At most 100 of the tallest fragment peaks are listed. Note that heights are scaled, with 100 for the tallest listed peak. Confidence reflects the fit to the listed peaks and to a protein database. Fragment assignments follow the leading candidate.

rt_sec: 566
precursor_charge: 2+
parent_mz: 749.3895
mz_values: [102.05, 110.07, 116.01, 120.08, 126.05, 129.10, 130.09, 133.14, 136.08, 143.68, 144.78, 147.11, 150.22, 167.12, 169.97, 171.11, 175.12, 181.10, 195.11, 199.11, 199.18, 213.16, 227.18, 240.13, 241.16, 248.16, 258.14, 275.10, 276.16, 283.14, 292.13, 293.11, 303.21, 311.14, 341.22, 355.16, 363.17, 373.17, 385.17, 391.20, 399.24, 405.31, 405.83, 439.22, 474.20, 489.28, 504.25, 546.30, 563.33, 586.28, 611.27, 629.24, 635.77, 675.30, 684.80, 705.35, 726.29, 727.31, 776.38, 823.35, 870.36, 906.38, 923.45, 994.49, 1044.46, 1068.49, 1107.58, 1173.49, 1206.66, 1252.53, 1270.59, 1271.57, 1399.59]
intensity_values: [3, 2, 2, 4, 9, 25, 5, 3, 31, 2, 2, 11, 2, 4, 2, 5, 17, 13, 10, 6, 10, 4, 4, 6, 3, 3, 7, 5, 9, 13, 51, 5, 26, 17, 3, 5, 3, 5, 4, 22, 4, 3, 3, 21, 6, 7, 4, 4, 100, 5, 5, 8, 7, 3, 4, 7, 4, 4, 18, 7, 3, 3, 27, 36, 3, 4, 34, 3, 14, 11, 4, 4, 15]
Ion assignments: [(175.12, "y1 +R"), (303.21, "y2 +K"), (489.28, "y4 +AD"), (705.35, "y6 +TD"), (776.38, "y7 +A"), (923.45, "y8 +F"), (994.49, "y9 +A"), (1107.58, "y10 +L"), (1206.66, "y11 +V"), (292.13, "b2 +YQ"), (391.20, "b3 +V"), (275.10, "b2-NH3"), (213.16, "internal VL"), (341.22, "internal QVL"), (120.08, "imm F"), (136.08, "imm Y")]
Possible peptides:
  YQVLAFATDADKR - 99%
Calculated monoisotopic mass: 1496.7623 Da
Precursor error: +1.4 ppm
Bond coverage: 9 of 12
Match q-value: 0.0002
Precursor neutral mass: 1496.764 Da
Order not shown by the fragments: Y1-Q2, T8-D9, A10-D11

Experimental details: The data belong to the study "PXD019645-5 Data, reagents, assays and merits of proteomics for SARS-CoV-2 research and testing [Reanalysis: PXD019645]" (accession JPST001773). Peptides were generated by digestion with trypsin. Spectrometer: Orbitrap Fusion Lumos.